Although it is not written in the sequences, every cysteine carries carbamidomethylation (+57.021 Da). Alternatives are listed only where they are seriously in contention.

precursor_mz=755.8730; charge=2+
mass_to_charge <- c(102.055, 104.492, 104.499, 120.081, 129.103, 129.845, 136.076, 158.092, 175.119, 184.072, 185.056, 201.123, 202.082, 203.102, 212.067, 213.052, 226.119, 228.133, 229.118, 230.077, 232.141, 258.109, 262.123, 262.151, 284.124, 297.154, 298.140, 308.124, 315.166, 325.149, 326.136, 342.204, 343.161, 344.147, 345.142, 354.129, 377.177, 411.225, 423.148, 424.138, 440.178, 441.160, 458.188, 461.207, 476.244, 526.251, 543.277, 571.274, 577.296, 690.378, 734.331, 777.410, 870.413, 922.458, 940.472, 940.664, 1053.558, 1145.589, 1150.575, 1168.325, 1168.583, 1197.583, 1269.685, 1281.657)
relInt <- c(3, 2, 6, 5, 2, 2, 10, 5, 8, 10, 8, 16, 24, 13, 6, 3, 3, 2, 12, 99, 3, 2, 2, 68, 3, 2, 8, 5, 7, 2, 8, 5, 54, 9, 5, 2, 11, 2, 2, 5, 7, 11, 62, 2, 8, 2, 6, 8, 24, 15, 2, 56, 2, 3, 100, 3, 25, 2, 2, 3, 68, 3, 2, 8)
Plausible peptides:
#1 NDIDIYSLTVDSR, 0.99
Modifications: none
Elemental formula: C64H103N17O25
Calculated mass: 1509.7311 Da
Precursor error: +0.2 ppm
Share of listed intensity explained: 87%
Protein: Inter-alpha-trypsin inhibitor heavy chain 4 (ITIH4, A0ABI7XZM6)
Position in protein: 86-98
Measured neutral mass: 1509.731 Da
Matched peaks:
y(8)	940.472
b(2)	230.077
y(2)	262.151
y(10)	1168.583
b(4)	458.188
y(7)	777.410
b(3)	343.161
y(9)	1053.558
y(5)	577.296
a(2)	202.082
internal SL	201.123
y(6)	690.378
internal DI	229.118
b(4)-NH3	441.160
y(3)	377.177
Y immonium	136.076
internal DID	344.147
y(4)	476.244
y(11)	1281.657
b(3)-NH3	326.136
b(5)	571.274
y(1)	175.119
a(3)	315.166
b(4)-H2O	440.178
b(2)-H2O	212.067
a(5)	543.277
y(1)-NH3	158.092
internal IDI	342.204
y(8)-H2O	922.458
b(2)-NH3	213.052
b(3)-H2O	325.149
y(10)-H2O	1150.575
b(6)	734.331

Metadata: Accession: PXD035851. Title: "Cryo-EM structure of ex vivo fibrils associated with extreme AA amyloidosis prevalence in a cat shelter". Species sampled: Felis catus. Recorded for this sample: strain: domestic short hair; material: kidney; health: AA amyloidosis with renal failure; setting: animal shelter. Proteins were proteolysed with trypsin. The instrument was Q Exactive, and the fragmentation method was HCD.